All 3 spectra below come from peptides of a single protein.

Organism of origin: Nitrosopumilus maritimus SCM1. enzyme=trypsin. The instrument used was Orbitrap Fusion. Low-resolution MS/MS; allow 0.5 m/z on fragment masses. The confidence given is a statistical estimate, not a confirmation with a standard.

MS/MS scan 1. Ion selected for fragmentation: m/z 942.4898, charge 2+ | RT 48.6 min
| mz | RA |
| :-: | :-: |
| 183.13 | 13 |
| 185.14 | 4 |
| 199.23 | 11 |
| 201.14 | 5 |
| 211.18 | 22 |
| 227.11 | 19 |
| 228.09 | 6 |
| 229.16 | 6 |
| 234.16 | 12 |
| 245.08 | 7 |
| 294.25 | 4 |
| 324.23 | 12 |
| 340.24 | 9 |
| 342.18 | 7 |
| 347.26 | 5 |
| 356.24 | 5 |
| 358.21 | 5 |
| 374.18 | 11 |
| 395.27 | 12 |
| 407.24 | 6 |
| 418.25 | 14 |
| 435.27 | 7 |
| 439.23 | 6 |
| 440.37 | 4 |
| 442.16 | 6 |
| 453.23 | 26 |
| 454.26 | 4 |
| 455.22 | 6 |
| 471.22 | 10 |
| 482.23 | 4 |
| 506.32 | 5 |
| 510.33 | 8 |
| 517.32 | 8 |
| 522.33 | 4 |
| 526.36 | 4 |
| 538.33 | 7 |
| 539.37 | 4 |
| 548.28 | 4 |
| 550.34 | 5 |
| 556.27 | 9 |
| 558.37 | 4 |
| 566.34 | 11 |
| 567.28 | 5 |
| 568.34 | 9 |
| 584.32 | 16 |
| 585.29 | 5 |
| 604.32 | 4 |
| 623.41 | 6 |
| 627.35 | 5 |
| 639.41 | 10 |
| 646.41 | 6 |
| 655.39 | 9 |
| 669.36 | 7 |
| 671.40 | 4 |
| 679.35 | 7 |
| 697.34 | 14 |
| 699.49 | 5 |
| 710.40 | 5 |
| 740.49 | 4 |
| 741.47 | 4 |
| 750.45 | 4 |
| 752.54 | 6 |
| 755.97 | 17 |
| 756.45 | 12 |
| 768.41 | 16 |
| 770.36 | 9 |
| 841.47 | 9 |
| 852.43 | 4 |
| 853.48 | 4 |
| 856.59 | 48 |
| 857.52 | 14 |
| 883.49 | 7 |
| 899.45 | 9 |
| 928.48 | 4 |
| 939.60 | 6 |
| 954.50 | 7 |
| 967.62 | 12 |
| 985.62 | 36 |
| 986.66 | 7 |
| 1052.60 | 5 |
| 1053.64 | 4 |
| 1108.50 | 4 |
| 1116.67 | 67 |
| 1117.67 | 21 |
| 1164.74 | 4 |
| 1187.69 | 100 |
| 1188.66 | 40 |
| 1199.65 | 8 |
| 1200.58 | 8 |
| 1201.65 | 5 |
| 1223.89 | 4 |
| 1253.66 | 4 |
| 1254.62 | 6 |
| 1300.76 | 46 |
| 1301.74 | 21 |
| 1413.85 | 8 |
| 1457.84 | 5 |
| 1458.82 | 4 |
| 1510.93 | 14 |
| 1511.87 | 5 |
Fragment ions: 234.16 y2; 347.26 y3; 418.25 y4; 517.32 y5; 646.41 y6; 856.59 y8; 985.62 y9; 1116.67 y10; 1187.69 y11; 1300.76 y12; 1413.85 y13; 1510.93 y14; 755.97 y14++; 245.08 b2; 374.18 b3; 471.22 b4; 584.32 b5; 697.34 b6; 768.41 b7; 899.45 b8; 741.47 y7-H2O; 967.62 y9-H2O; 227.11 b2-H2O; 356.24 b3-H2O; 453.23 b4-H2O; 566.34 b5-H2O; 679.35 b6-H2O; 750.45 b7-H2O; 556.27 a5; 669.36 a6; 740.49 a7; 454.26 b4-H2O 13C; 585.29 b5 13C; 857.52 y8 13C; 986.66 y9 13C; 1117.67 y10 13C; 1188.66 y11 13C; 1301.74 y12 13C; 1511.87 y14 13C
Peptide: EDEPLLAMEPIEVAISK - 99%

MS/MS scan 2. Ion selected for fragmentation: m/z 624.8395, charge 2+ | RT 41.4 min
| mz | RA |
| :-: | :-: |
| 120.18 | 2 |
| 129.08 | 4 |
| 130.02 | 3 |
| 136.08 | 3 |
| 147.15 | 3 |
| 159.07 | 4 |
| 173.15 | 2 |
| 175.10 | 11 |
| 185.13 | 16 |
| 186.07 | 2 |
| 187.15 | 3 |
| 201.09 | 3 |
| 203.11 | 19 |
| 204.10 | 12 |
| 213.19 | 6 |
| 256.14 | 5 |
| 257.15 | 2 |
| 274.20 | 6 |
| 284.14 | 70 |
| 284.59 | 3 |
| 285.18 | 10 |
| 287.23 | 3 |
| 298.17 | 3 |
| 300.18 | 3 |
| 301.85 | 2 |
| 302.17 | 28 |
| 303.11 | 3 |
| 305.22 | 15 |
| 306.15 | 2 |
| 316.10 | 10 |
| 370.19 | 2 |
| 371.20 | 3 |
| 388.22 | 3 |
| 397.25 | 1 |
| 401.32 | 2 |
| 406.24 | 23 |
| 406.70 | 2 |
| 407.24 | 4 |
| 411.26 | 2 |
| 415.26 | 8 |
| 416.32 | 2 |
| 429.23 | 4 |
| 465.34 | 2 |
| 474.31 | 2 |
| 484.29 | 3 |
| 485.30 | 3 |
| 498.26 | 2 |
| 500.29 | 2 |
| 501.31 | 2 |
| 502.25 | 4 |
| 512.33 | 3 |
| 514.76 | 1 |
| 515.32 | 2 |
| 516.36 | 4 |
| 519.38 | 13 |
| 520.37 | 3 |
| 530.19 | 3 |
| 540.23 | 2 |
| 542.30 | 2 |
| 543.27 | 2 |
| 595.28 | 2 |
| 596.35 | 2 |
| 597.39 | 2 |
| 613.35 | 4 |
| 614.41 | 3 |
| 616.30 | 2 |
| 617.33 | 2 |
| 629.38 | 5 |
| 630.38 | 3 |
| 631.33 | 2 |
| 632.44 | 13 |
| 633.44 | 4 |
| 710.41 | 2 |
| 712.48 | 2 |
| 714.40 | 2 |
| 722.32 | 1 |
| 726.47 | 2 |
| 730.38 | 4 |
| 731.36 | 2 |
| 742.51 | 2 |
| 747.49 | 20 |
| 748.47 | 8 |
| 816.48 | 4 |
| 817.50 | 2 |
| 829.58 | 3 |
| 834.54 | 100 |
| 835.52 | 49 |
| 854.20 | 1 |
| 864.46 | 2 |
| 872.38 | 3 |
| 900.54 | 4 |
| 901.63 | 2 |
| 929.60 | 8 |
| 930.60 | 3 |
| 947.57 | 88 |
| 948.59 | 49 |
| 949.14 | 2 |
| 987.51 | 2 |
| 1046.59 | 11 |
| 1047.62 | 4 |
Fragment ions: 147.15 y1; 305.22 y3; 406.24 y4; 519.38 y5; 632.44 y6; 747.49 y7; 834.54 y8; 947.57 y9; 1046.59 y10; 203.11 b2; 302.17 b3; 415.26 b4; 502.25 b5; 730.38 b7; 187.15 y2-NH3; 287.23 y3-H2O; 388.22 y4-H2O; 816.48 y8-H2O; 929.60 y9-H2O; 185.13 b2-H2O; 284.14 b3-H2O; 484.29 b5-H2O; 712.48 b7-H2O; 175.10 a2; 274.20 a3; 416.32 b4 13C; 520.37 y5 13C; 633.44 y6 13C; 731.36 b7 13C; 748.47 y7 13C; 835.52 y8 13C; 948.59 y9 13C; 1047.62 y10 13C
Peptide: DSVLSDLLTTGK - 99%

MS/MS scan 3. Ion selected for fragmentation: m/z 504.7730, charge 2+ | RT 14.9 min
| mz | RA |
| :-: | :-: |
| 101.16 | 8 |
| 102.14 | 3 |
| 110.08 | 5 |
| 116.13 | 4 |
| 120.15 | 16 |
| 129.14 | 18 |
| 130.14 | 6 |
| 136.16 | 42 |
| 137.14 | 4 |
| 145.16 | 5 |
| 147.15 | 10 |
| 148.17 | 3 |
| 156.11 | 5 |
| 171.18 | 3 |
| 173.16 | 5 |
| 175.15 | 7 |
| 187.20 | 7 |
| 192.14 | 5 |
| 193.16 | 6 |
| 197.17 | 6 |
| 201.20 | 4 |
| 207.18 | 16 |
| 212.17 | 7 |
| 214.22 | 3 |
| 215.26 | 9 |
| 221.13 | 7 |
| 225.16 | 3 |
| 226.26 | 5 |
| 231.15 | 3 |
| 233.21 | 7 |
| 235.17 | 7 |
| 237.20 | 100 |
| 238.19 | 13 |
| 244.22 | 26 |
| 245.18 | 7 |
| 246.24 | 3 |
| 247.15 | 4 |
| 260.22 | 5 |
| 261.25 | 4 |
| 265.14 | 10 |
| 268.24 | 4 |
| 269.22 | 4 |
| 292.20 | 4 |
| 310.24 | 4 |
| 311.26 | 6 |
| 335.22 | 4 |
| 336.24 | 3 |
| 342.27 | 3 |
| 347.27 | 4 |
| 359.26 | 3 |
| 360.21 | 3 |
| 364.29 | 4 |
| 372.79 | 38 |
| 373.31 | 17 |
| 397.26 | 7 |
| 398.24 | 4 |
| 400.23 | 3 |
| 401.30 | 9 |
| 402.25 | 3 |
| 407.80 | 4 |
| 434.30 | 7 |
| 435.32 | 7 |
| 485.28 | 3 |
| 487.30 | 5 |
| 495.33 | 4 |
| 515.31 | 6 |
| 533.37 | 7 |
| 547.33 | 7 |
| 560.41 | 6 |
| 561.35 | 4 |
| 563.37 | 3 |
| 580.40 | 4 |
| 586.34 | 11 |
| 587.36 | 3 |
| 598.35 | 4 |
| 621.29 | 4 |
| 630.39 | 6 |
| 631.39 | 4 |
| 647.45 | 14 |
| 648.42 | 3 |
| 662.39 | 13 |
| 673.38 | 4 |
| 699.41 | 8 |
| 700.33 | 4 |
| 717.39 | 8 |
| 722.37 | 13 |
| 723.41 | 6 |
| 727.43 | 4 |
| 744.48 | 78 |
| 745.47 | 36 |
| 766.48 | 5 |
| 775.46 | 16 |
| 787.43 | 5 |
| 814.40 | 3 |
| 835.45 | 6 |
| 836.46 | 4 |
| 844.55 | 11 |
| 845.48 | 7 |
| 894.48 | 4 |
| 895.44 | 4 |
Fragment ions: 147.15 y1; 260.22 y2; 347.27 y3; 434.30 y4; 533.37 y5; 647.45 y6; 744.48 y7; 372.79 y7++; 265.14 b2; 662.39 b6; 129.14 y1-H2O; 630.39 y6-NH3; 727.43 y7-NH3; 247.15 b2-H2O; 844.55 b8-H2O; 237.20 a2; 136.16 immonium Y; 648.42 y6 13C; 745.47 y7 13C
Peptide: TYPNVSSLK - 99%

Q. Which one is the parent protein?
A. UDP-glucose/GDP-mannose dehydrogenase (Nmar_0094, A9A133).

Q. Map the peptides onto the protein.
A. TYPNVSSLK (49-57), EDEPLLAMEPIEVAISK (58-74), DSVLSDLLTTGK (167-178).

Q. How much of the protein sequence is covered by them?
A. The sequence coverage is 38 of 379 residues, equal to 10%.